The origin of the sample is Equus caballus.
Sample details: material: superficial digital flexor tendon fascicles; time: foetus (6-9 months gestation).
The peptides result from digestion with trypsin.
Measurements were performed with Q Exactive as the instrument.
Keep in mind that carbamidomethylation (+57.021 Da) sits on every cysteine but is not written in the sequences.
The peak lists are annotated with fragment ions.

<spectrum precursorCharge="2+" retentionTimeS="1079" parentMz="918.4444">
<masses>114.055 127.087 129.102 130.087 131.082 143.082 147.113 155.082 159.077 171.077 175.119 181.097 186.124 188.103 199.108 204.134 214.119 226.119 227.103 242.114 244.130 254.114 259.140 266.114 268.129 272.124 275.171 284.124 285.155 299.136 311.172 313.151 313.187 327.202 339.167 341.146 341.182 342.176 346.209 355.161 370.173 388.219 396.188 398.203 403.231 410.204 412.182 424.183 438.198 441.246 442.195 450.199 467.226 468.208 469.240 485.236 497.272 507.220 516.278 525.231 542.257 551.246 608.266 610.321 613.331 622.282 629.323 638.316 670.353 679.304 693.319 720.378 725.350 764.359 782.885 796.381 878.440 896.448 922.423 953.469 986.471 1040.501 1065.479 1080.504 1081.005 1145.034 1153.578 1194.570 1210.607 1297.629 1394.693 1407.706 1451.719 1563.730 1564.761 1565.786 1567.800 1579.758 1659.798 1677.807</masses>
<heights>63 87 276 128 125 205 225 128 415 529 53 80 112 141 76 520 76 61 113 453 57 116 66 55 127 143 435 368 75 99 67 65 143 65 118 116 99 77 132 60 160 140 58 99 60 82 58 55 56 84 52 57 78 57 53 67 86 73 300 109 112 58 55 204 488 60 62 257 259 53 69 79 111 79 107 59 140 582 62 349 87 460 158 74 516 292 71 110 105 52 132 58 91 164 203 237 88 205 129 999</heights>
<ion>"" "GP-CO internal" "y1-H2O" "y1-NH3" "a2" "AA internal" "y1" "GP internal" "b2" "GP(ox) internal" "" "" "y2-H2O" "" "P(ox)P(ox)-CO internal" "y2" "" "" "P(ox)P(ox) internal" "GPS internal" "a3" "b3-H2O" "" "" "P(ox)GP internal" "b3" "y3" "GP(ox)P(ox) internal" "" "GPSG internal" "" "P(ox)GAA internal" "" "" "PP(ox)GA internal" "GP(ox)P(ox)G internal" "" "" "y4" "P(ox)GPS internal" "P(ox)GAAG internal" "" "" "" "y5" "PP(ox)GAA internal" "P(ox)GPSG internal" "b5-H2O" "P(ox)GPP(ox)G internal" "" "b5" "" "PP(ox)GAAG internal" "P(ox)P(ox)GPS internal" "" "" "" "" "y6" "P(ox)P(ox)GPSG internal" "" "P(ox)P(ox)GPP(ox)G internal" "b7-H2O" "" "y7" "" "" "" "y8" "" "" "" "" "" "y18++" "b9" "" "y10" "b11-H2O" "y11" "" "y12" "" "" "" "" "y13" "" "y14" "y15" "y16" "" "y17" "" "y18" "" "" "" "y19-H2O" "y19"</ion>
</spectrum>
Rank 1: TGP(ox)P(ox)GPSGISGP(ox)P(ox)GPP(ox)GAAGK 90%
Formula: C77H122N22O30; Precursor mass error: +2.5 ppm; Intensity explained: 68%; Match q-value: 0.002; Observed mass: 1834.874 Da; Order taken from the database: T1-G2